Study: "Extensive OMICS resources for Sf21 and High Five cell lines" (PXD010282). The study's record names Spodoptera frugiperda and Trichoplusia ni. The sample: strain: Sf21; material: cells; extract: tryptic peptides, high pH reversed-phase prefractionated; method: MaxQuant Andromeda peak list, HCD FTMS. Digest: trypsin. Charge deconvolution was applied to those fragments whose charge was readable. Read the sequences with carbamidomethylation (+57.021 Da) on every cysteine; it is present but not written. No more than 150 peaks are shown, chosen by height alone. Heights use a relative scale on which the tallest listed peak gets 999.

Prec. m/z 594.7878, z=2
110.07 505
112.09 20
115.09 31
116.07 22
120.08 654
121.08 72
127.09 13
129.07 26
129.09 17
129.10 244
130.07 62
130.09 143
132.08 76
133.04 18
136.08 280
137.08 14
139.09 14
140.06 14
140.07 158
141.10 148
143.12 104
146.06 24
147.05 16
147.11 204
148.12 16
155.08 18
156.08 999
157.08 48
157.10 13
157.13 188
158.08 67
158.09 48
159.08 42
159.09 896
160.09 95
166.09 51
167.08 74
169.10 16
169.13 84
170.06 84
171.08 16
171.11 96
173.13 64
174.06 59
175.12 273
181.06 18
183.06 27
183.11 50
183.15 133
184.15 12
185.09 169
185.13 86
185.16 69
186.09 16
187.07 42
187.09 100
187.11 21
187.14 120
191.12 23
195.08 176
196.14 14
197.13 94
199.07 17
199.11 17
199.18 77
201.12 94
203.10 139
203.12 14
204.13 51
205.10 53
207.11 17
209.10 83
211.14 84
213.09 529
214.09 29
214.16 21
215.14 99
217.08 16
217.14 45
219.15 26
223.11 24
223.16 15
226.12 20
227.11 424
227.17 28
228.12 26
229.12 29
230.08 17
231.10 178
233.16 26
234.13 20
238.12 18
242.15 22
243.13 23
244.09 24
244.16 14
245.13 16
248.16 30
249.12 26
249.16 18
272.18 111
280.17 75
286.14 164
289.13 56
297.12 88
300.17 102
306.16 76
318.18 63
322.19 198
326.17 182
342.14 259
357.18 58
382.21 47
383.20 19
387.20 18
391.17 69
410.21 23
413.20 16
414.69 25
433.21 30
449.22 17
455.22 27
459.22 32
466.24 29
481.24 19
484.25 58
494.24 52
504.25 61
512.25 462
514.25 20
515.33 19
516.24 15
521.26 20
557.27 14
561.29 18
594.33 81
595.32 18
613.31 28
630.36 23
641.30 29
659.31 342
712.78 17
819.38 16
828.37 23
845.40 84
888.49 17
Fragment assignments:
immonium H	110.07
immonium F	120.08
immonium F iso1	121.08
internal GL-CO	143.12
y1+	156.08
y1+ iso1	157.08
internal DA-CO	159.08
immonium W	159.09
immonium W iso1	160.09
internal GL	171.11
internal DA	187.07
internal TL-CO	187.14
internal TL-H2O	197.13
internal LD-CO	201.12
a2+	203.10
internal FG	205.10
y2-H2O+	209.10
b2-H2O+	213.09
b2-H2O+ iso1	214.09
internal TL	215.14
y2+	227.11
y2+ iso1	228.12
internal LD	229.12
b2+	231.10
internal LW-CO	272.18
internal GLD	286.14
internal LW	300.17
internal FGL	318.18
b3-H2O+	326.17
y3+	342.14
internal GLDA	357.18
internal FGLD	433.21
y4+	455.22
y5-H2O+	494.24
y5+	512.25
y9-H2O++	521.26
y6-H2O+	641.30
y6+	659.31
y7+	845.40
Suggested sequence: ETLWFGLDAH
Reliability: secure, 99%
Formula: C56H77N13O16
Precursor mass error: -0.1 ppm
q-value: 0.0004
Observed mass: 1187.561 Da